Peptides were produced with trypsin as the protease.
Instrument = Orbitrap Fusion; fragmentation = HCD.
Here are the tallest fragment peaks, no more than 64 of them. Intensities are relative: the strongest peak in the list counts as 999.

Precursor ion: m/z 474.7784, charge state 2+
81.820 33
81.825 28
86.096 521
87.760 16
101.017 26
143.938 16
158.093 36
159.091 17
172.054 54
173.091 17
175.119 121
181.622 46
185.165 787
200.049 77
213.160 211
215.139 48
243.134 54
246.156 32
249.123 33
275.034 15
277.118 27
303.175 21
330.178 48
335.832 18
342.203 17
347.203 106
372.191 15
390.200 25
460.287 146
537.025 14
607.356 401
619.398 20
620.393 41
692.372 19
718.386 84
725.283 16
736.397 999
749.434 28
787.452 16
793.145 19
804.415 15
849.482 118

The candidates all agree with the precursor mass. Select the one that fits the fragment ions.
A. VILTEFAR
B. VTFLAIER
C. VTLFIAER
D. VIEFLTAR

D, namely VIEFLTAR. The b and y ion matches total 5 for A, 2 for B, 2 for C and 9 for D.

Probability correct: 99%
Peak labels: immonium L/I at 86.096, y1-NH3 at 158.093, internal TA at 173.091, y1 at 175.119, a2 at 185.165, b2 at 213.160, internal LT at 215.139, internal IE at 243.134, y2 at 246.156, internal EF-CO at 249.123, internal EF at 277.118, y3-NH3 at 330.178, b3 at 342.203, y3 at 347.203, internal IEF-H2O at 372.191, internal IEF at 390.200, y4 at 460.287, y5 at 607.356, y6-H2O at 718.386, y6 at 736.397, y7 at 849.482